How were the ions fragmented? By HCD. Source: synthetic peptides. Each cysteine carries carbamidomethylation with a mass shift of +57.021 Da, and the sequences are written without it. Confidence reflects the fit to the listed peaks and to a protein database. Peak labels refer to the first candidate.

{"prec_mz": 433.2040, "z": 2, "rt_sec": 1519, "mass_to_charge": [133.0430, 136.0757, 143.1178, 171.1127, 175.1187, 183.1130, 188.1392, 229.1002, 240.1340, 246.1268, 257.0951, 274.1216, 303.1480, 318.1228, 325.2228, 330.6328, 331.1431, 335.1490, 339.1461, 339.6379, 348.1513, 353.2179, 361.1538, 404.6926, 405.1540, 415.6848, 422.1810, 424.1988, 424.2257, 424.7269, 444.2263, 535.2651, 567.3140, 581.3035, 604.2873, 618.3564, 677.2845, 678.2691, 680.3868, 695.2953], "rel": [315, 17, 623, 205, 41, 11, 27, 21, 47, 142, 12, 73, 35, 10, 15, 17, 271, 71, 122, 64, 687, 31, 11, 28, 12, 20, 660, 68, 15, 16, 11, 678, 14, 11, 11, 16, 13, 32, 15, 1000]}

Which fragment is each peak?
175.12 = y1+; 335.15 = y2+; 422.18 = y3+; 535.27 = y4+; 695.30 = y5+; 348.15 = y5++; 404.69 = y6++; 171.11 = b2+; 331.14 = b3+; 444.23 = b4+; 318.12 = y2-NH3+; 405.15 = y3-NH3+; 677.28 = y5-H2O+; 678.27 = y5-NH3+; 339.15 = y5-H2O++; 339.64 = y5-NH3++; 143.12 = a2+; 303.15 = a3+; 424.20 = precursor-H2O++; 246.13 = internal LC-CO; 274.12 = internal LC; 361.15 = internal CLS; 133.04 = imm C(cam)

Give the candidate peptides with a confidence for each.
GLCLSCR (confidence 0.99)